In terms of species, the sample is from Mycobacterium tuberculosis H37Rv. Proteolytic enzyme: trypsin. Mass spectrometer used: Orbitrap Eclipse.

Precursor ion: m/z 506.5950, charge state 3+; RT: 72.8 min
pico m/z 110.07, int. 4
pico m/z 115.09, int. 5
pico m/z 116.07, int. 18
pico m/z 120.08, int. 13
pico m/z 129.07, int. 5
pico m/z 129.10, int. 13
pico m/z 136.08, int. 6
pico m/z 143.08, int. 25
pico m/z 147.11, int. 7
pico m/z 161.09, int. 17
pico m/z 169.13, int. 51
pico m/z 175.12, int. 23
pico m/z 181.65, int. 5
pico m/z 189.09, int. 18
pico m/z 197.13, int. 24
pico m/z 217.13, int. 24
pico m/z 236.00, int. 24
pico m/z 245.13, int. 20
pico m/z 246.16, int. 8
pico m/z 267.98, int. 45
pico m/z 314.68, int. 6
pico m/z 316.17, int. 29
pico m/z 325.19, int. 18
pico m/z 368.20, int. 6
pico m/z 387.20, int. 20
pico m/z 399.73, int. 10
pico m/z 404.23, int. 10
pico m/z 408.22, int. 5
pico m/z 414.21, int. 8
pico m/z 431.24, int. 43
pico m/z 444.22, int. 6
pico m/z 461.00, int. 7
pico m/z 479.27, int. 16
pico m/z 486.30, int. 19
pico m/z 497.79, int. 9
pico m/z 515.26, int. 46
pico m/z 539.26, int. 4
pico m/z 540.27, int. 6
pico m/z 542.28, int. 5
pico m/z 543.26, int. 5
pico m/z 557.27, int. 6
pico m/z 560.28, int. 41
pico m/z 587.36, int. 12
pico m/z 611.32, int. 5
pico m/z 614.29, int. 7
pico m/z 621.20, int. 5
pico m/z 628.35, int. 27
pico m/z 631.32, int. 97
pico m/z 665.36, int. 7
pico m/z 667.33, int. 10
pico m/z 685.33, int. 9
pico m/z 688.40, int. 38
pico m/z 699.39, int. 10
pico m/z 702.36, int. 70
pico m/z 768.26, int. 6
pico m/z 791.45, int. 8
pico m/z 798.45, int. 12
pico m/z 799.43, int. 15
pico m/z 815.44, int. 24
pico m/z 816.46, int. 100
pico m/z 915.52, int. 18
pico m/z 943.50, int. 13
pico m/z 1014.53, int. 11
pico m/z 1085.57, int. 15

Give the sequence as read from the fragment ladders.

Neutral mass 1516.763 Da (precursor m/z 506.5950, 3+).

y ions read from the C-terminal end; the starting point is water plus a proton (19.018):
y1 175.12: +156.10 = R
y2 246.16: +71.04 = A
y4 431.24: +185.08 = possibly A + N, or G + Q
y5 560.28: +129.04 = E
y6 631.32: +71.04 = A
y7 702.36: +71.04 = A
y8 815.44: +113.08 = L/I
y9 943.50: +128.06 = Q
y10 1014.53: +71.03 = A
y11 1085.57: +71.04 = A
Remainder from the last y ion to MH+: 432.20 = unidentified residues

What the steps support is [432.20 Da]AAQLAAE[185.08 Da]AR; they leave the rest open. L = Leu or Ile.

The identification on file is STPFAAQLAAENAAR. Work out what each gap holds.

Gap 432.20 -> STPF (432.201)
Gap 185.08 -> NA (185.080)
Calculated mass 1516.763 Da; observed 1516.763 Da.

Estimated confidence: 99%
Fragment annotation: imm. F (120.08) | a2 (161.09) | y1 (175.12) | b2 (189.09) | y2 (246.16) | y6++ (316.17) | internal-PFAA (387.20) | y8++ (408.22) | y4-NH3 (414.21) | y4 (431.24) | internal-PFAAQ (515.26) | y5-H2O (542.28) | y5-NH3 (543.26) | b6-H2O (557.27) | y5 (560.28) | y6-NH3 (614.29) | internal-PFAAQL (628.35) | y6 (631.32) | y13++ (665.36) | b7-H2O (685.33) | y7 (702.36) | y8 (815.44) | y9 (943.50) | y10 (1014.53) | y11 (1085.57)